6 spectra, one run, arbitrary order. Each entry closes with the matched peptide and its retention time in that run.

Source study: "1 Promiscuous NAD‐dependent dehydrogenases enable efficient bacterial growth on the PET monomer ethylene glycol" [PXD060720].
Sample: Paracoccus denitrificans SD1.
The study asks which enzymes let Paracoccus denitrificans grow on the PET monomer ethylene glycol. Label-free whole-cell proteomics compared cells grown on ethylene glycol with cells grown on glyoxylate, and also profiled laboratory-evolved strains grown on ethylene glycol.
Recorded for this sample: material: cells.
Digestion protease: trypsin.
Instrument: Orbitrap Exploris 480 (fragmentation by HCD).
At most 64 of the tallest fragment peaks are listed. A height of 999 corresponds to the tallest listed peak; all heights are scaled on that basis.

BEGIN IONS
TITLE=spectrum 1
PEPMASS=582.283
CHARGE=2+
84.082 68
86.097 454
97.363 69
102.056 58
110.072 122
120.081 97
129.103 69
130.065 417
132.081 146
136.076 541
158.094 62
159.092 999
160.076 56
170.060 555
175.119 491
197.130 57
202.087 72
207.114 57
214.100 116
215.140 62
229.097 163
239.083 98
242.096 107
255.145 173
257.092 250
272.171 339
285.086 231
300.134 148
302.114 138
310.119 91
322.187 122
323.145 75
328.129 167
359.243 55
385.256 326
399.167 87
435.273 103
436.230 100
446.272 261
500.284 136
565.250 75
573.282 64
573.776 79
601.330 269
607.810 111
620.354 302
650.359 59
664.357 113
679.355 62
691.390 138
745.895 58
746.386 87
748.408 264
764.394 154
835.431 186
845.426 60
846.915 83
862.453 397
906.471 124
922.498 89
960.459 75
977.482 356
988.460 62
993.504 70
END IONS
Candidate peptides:
1) WDNGAGQIFR 0.99
Peak annotations: [(175.119, "y1 +R"), (322.187, "y2 +F"), (435.273, "y3 +I"), (620.354, "y5 +GQ"), (691.390, "y6 +A"), (748.408, "y7 +G"), (862.453, "y8 +N"), (977.482, "y9 +D"), (302.114, "b2 +WD"), (158.094, "y1-NH3"), (845.426, "y8-NH3"), (960.459, "y9-NH3"), (573.282, "prec-H2O(2+)"), (573.776, "prec-NH3(2+)"), (86.097, "L/I immonium"), (120.081, "F immonium"), (159.092, "W immonium")]
RT: 47.9 min

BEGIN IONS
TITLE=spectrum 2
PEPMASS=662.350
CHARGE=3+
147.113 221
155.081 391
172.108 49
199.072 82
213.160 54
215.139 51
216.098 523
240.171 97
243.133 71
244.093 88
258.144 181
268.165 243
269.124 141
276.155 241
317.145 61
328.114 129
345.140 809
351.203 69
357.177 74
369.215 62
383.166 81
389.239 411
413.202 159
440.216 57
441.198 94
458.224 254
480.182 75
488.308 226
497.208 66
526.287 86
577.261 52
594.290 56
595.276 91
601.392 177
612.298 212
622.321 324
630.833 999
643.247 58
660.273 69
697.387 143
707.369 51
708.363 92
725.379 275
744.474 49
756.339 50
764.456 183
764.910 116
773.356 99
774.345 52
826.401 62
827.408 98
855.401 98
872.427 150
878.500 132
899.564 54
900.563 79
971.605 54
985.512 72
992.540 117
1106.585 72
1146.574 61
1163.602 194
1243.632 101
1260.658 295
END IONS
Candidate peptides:
1) TNELPGLPGNNNYLVLEK 0.99
Peak annotations: [(147.113, "y1 +K"), (276.155, "y2 +E"), (389.239, "y3 +L"), (488.308, "y4 +V"), (601.392, "y5 +L"), (764.456, "y6 +Y"), (878.500, "y7 +N"), (992.540, "y8 +N"), (1106.585, "y9 +N"), (1163.602, "y10 +G"), (1260.658, "y11 +P"), (630.833, "y11(2+)"), (216.098, "b2 +TN"), (345.140, "b3 +E"), (458.224, "b4 +L"), (612.298, "b6 +PG"), (725.379, "b7 +L"), (258.144, "y2-H2O"), (1146.574, "y10-NH3"), (1243.632, "y11-NH3"), (622.321, "y11-NH3(2+)"), (199.072, "b2-NH3"), (328.114, "b3-NH3"), (440.216, "b4-H2O"), (441.198, "b4-NH3"), (594.290, "b6-H2O"), (595.276, "b6-NH3"), (707.369, "b7-H2O"), (708.363, "b7-NH3"), (317.145, "a3"), (697.387, "a7"), (155.081, "PG internal"), (213.160, "LV internal"), (215.139, "EL-CO internal"), (243.133, "EL internal"), (244.093, "NE internal"), (268.165, "LPG internal"), (269.124, "PGN internal"), (357.177, "NEL internal"), (383.166, "PGNN internal"), (497.208, "PGNNN internal"), (660.273, "PGNNNY internal")]
RT: 75.8 min

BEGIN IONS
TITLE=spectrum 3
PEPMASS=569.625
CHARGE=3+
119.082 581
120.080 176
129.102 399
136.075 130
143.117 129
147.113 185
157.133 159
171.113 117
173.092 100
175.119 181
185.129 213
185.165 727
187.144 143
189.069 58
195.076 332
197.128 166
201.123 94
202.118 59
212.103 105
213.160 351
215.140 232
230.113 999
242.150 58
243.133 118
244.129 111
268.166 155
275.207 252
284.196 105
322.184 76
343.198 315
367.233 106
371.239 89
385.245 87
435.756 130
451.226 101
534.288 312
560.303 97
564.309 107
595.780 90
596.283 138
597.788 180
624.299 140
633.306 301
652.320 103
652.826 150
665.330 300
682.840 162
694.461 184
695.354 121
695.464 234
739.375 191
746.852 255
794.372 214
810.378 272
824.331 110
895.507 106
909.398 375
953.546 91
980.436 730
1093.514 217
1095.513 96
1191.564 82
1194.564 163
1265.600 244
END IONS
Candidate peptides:
1) TQLVATLADEMGSDKK 0.99
Peak annotations: [(147.113, "y1 +K"), (275.207, "y2 +K"), (534.288, "y5 +GSD"), (665.330, "y6 +M"), (794.372, "y7 +E"), (909.398, "y8 +D"), (980.436, "y9 +A"), (1093.514, "y10 +L"), (1194.564, "y11 +T"), (597.788, "y11(2+)"), (1265.600, "y12 +A"), (633.306, "y12(2+)"), (682.840, "y13(2+) +V"), (739.375, "y14(2+) +L"), (230.113, "b2 +TQ"), (343.198, "b3 +L"), (129.102, "y1-H2O"), (624.299, "y12-H2O(2+)"), (212.103, "b2-H2O"), (202.118, "a2"), (143.117, "VA-CO internal"), (157.133, "LA-CO internal"), (171.113, "VA internal"), (173.092, "AT internal"), (185.129, "LA internal"), (185.165, "LV-CO internal"), (187.144, "TL-CO internal"), (189.069, "MG internal"), (197.128, "TL-H2O internal"), (213.160, "LV internal"), (215.140, "TL internal"), (242.150, "QL internal"), (244.129, "DK internal"), (284.196, "LVA internal"), (385.245, "LVAT internal")]
RT: 58.1 min

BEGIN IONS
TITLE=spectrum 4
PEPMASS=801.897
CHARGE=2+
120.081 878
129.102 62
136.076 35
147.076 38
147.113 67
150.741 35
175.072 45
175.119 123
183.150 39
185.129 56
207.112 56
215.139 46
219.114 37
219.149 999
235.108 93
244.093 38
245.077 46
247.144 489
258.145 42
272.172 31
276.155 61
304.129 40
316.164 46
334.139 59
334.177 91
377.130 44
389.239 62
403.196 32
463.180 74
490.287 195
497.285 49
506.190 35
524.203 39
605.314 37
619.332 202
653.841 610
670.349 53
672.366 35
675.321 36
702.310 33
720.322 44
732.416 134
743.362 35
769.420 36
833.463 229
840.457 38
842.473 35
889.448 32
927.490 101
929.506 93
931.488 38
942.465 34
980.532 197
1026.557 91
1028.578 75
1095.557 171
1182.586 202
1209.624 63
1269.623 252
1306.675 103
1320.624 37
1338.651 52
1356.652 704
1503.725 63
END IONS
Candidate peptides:
1) VFSSSDFTIETLEK 0.99
Peak annotations: [(147.113, "y1 +K"), (276.155, "y2 +E"), (389.239, "y3 +L"), (490.287, "y4 +T"), (619.332, "y5 +E"), (732.416, "y6 +I"), (833.463, "y7 +T"), (980.532, "y8 +F"), (1095.557, "y9 +D"), (1182.586, "y10 +S"), (1269.623, "y11 +S"), (1356.652, "y12 +S"), (1503.725, "y13 +F"), (247.144, "b2 +VF"), (334.177, "b3 +S"), (129.102, "y1-H2O"), (258.145, "y2-H2O"), (1338.651, "y12-H2O"), (743.362, "y13-H2O(2+)"), (316.164, "b3-H2O"), (403.196, "b4-H2O"), (219.149, "a2"), (147.076, "SS-CO internal"), (175.072, "SS internal"), (207.112, "FS-CO internal"), (215.139, "TI internal"), (235.108, "FS internal"), (377.130, "SSSD internal"), (120.081, "F immonium")]
RT: 71.7 min

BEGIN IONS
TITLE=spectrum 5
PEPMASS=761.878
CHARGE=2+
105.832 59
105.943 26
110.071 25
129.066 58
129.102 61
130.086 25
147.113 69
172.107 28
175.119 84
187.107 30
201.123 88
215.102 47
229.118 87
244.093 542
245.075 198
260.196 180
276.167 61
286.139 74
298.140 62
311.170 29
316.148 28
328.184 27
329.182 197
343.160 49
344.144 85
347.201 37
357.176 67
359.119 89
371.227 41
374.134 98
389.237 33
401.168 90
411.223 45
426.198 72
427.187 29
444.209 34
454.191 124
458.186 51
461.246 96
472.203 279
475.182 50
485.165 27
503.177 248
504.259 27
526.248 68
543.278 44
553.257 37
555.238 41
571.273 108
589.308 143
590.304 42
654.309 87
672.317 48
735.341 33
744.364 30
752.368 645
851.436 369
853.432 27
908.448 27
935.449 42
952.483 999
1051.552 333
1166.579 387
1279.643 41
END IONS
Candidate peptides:
1) AGDLDVTVYQNATR 0.99
Peak annotations: [(175.119, "y1 +R"), (276.167, "y2 +T"), (347.201, "y3 +A"), (461.246, "y4 +N"), (589.308, "y5 +Q"), (752.368, "y6 +Y"), (851.436, "y7 +V"), (952.483, "y8 +T"), (1051.552, "y9 +V"), (1166.579, "y10 +D"), (129.066, "b2 +AG"), (244.093, "b3 +D"), (357.176, "b4 +L"), (472.203, "b5 +D"), (571.273, "b6 +V"), (672.317, "b7 +T"), (735.341, "y6-NH3"), (935.449, "y8-NH3"), (454.191, "b5-H2O"), (553.257, "b6-H2O"), (654.309, "b7-H2O"), (329.182, "a4"), (444.209, "a5"), (543.278, "a6"), (187.107, "DV-CO internal"), (201.123, "VT internal"), (215.102, "DV internal"), (229.118, "DL internal"), (286.139, "GDL internal"), (298.140, "DVT-H2O internal"), (316.148, "DVT internal"), (328.184, "LDV internal"), (344.144, "DLD internal"), (401.168, "GDLD internal")]
RT: 44.4 min

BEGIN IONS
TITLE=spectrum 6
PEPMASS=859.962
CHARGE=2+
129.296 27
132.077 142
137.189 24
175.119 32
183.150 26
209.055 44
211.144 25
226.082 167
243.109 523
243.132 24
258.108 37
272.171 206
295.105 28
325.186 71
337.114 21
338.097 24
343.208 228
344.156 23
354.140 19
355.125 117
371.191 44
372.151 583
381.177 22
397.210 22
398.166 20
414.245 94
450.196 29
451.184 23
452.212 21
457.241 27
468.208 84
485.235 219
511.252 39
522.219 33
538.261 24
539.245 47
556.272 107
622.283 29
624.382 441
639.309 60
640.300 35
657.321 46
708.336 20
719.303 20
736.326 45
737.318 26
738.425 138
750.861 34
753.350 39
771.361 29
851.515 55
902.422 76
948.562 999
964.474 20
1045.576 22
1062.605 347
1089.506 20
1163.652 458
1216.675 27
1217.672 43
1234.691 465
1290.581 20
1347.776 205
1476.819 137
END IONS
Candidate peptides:
1) NQELATNPLNPLAAPR 0.99
Peak annotations: [(175.119, "y1 +R"), (272.171, "y2 +P"), (343.208, "y3 +A"), (414.245, "y4 +A"), (624.382, "y6 +PL"), (738.425, "y7 +N"), (851.515, "y8 +L"), (948.562, "y9 +P"), (1062.605, "y10 +N"), (1163.652, "y11 +T"), (1234.691, "y12 +A"), (1347.776, "y13 +L"), (1476.819, "y14 +E"), (243.109, "b2 +NQ"), (372.151, "b3 +E"), (485.235, "b4 +L"), (556.272, "b5 +A"), (657.321, "b6 +T"), (771.361, "b7 +N"), (1045.576, "y10-NH3"), (1216.675, "y12-H2O"), (1217.672, "y12-NH3"), (226.082, "b2-NH3"), (354.140, "b3-H2O"), (355.125, "b3-NH3"), (468.208, "b4-NH3"), (538.261, "b5-H2O"), (539.245, "b5-NH3"), (639.309, "b6-H2O"), (753.350, "b7-H2O"), (964.474, "b9-NH3"), (344.156, "a3"), (457.241, "a4"), (183.150, "PL-CO internal"), (211.144, "PL internal"), (243.132, "EL internal"), (258.108, "QE internal"), (325.186, "NPL internal"), (371.191, "QEL internal")]
RT: 62.1 min